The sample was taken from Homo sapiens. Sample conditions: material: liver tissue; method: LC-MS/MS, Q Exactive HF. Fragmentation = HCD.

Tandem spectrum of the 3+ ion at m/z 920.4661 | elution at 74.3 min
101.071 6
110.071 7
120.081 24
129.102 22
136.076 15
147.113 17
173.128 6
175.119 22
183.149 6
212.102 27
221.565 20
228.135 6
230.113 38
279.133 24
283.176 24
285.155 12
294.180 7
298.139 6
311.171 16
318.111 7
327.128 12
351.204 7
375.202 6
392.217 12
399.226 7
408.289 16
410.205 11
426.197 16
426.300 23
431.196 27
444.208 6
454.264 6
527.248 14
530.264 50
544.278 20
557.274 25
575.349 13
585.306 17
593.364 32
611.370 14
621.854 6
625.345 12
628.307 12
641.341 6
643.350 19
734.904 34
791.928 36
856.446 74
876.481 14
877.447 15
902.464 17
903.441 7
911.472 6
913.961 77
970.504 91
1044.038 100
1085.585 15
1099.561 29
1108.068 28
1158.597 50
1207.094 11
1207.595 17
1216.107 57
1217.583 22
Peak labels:
1044.04 y17++
970.50 y16++
913.96 y15++
856.45 y14++
1216.11 y20++
1158.60 y19++
230.11 b3
791.93 y13++
734.90 y12++
1099.56 y18-NH3++
1108.07 y18++
212.10 b3-H2O
120.08 imm. F
175.12 y1
1207.60 y20-NH3++
585.31 y5
426.20 b5-H2O
311.17 b4-H2O
527.25 b6-H2O
1207.09 y20-H2O++
101.07 a2
444.21 b5
621.85 y10++
Best candidate: AGTVDTQFIDENPELFQLRPAQNR
Conf.: almost certain, 99%
Alternatives: none close
Calculated mass: 2758.3675 Da
Mass error: +3.3 ppm
Intensity explained: 57%
Cleavages seen: 13 of 23
Source protein: Pyruvate carboxylase, mitochondrial (PC, P11498)
Position in protein: 473-496
Protein's organism: Homo sapiens
Residues whose order the peaks leave open: A1-T3, P13-E14, L15-R19, P20-N23